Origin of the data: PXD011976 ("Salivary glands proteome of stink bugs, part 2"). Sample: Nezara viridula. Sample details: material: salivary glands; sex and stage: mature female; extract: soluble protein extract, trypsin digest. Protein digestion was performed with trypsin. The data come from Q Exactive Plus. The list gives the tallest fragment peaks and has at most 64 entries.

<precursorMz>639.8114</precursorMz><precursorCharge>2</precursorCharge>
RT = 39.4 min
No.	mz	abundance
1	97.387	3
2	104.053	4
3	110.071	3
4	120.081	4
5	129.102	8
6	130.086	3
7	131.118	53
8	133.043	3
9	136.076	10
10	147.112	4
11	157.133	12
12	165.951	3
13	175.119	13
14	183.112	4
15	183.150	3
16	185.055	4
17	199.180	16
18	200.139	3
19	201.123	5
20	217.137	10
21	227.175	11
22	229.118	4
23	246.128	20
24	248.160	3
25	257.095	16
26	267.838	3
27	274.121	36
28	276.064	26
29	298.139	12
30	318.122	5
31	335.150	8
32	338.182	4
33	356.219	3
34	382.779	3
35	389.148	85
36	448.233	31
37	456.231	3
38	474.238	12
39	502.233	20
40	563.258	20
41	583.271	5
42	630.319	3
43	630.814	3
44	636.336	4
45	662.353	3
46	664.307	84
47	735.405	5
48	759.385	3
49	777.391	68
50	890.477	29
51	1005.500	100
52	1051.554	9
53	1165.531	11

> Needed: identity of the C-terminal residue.
R (arginine).

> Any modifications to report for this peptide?
Yes, the peptide is modified: carbamidomethylation on C2 and carbamidomethylation on C9.

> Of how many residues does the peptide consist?
It has 10 residues.

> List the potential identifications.
* LC(cam)DLLTDIC(cam)R (near certain, 99%)

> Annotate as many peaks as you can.
175.119 -> y(1), 335.150 -> y(2), 448.233 -> y(3), 563.258 -> y(4), 664.307 -> y(5), 777.391 -> y(6), 890.477 -> y(7), 1005.500 -> y(8), 1165.531 -> y(9), 583.271 -> y(9)++, 274.121 -> b(2), 389.148 -> b(3), 502.233 -> b(4), 318.122 -> y(2)-NH3, 759.385 -> y(6)-H2O, 246.128 -> a(2), 474.238 -> a(4), 199.180 -> int. LL-CO, 201.123 -> int. DL-CO, 227.175 -> int. LL, 229.118 -> int. DL, 276.064 -> int. C(cam)D, 133.043 -> immonium C(cam)

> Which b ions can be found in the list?
b2, b3 and b4.

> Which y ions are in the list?
y1, y2, y3, y4, y5, y6, y7, y8 and y9.

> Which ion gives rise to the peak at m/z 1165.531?
The annotation at m/z 1165.531 is y(9), which stands for the last 9 residues (CDLLTDICR), charge 1+.